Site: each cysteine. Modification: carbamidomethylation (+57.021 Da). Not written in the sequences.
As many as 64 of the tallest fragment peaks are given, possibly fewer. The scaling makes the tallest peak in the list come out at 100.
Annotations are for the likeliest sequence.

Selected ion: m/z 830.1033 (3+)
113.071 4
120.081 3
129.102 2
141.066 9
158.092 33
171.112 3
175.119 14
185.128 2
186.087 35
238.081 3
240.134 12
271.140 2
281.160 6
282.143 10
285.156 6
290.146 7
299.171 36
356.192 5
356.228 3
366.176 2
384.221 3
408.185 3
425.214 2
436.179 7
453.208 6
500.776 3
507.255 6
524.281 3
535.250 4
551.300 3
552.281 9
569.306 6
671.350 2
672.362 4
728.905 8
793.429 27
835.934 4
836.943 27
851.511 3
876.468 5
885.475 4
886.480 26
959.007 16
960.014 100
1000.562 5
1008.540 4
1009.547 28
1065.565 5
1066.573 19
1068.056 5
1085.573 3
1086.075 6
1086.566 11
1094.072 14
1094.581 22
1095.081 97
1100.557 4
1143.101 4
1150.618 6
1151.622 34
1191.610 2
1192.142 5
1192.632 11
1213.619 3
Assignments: 175.119 (y1 +R); 290.146 (y2 +D); 500.776 (y8++); 551.300 (y9++ +T); 672.362 (y11++ +LE); 728.905 (y12++ +L); 793.429 (y13++ +E); 836.943 (y14++ +S); 886.480 (y15++ +V); 960.014 (y16++ +F); 1009.547 (y17++ +V); 1066.573 (y18++ +N); 1095.081 (y19++ +G); 1151.622 (y20++ +L); 186.087 (b2 +NA); 299.171 (b3 +L); 356.192 (b4 +G); 569.306 (b6 +NV); 671.350 (y5-NH3); 1213.619 (y10-NH3); 1086.075 (y19-H2O++); 1086.566 (y19-NH3++); 1143.101 (y20-NH3++); 281.160 (b3-H2O); 282.143 (b3-NH3); 453.208 (b5-NH3); 552.281 (b6-NH3); 158.092 (a2); 171.112 (int LG); 185.128 (int AL); 271.140 (int GNV); 285.156 (int LGN); 384.221 (int LGNV); 120.081 (imm. F)
Best match: NALGNVFVSELLETLAQLREDR via the M+1 peak, probability 0.90
Calculated mass: 2486.3129 Da; Organism: Homo sapiens; Neutral mass: 2487.288 Da (M+1 peak); Stretches of unproven order: N1-A2, L12-E13, L15-E20

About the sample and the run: Sample: Homo sapiens. Digestion protease: trypsin. Precursors were fragmented using HCD.